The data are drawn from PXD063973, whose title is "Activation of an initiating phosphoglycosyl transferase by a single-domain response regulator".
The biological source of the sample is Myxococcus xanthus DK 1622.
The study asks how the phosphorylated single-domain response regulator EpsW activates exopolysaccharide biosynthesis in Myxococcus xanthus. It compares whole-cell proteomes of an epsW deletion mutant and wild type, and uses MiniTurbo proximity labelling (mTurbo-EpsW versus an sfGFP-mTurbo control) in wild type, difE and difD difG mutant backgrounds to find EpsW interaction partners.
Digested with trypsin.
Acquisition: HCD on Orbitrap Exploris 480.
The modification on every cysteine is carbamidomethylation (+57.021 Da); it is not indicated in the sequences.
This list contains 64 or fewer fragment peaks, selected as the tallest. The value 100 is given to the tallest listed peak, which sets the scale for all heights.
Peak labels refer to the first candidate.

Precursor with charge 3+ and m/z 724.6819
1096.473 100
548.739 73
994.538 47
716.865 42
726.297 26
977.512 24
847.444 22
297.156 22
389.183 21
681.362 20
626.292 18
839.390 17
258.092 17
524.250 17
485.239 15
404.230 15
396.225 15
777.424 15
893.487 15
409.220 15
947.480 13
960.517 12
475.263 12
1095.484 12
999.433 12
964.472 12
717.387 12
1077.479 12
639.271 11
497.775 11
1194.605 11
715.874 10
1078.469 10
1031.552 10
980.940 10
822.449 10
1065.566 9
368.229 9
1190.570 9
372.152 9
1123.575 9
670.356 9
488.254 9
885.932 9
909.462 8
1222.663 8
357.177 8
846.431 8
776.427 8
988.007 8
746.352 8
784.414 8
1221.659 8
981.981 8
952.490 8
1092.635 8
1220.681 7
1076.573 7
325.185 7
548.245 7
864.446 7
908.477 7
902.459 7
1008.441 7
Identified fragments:
- 409.22: y(3) +SFR
- 524.25: y(4) +D
- 639.27: y(5) +N(+0.98)
- 726.30: y(6) +S
- 839.39: y(7) +I
- 999.43: y(8) +C
- 1096.47: y(9) +P
- 548.74: y(9)²⁺
- 746.35: y(14)²⁺
- 372.15: b(4)
- 485.24: b(5) +L
- 681.36: b(7) +PV
- 977.51: b(11)
- 1076.57: b(12) +V
- 1078.47: y(9)-H2O
- 902.46: b(10)-H2O
- 297.16: PAAG internal
- 325.19: AGVP internal
- 396.23: PAAGV internal
Call: NAADLPVPAAGVPCISN(+0.98)DSFR (confident, 99%)
Modified residues: deamidation on N17 | Calculated monoisotopic mass: 2171.0317 Da | Precursor error: -3.6 ppm | Matched intensity: 43% | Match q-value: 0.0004 | Species: Myxococcus xanthus | Order taken from the database: N1-D4, P6-V7, P8-G11, S19-R21